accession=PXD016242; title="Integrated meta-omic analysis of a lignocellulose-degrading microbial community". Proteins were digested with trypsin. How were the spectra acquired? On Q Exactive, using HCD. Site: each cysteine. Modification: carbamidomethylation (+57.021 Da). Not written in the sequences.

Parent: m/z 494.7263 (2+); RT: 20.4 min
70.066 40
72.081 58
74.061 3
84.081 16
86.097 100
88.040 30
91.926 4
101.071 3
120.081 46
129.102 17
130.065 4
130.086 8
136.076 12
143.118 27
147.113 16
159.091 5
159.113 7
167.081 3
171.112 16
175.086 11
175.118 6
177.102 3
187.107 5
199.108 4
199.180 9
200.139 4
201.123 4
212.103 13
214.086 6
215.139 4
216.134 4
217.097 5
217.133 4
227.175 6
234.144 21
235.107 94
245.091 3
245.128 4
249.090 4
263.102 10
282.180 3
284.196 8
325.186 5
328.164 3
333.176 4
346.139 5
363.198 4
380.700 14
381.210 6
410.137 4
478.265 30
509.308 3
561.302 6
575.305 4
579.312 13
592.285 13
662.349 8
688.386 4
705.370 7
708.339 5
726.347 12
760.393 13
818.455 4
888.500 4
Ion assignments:
mz,ion
70.066,imm(P)
74.061,imm(T)
84.081,imm(K-NH3)
88.040,a1
120.081,imm(F)
129.102,y1-H2O
130.086,y1-NH3
147.113,y1
171.112,TP-CO internal
199.108,TP internal
216.134,y2-H2O
217.133,PF-CO internal
234.144,y2
235.107,a2
245.091,b2-H2O
245.128,PF internal
249.090,M[+15.9949]T internal
263.102,b2
346.139,b3-CH4SO
363.198,y3-H2O
381.210,y3
410.137,b3
478.265,y4
561.302,y5-H2O
579.312,y5
662.349,y6-CH4SO
708.339,y6-H2O
726.347,y6
First choice: DFM[+15.9949]TPFSK
Match confidence: 0.99
Intensity explained: 53%
Cleavages seen: 6 of 7
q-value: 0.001
Protein match: IMP dehydrogenase (Cthe_0681, A3DD87)
Organism: Acetivibrio thermocellus
Precursor neutral mass: 987.438 Da
Order not fixed by the main ion series: D1-F2
Probably co-isolated: VSLLLEADK [z=2] - b2 187.107, y3 333.176, y5 575.305, y6 688.386, y8 888.500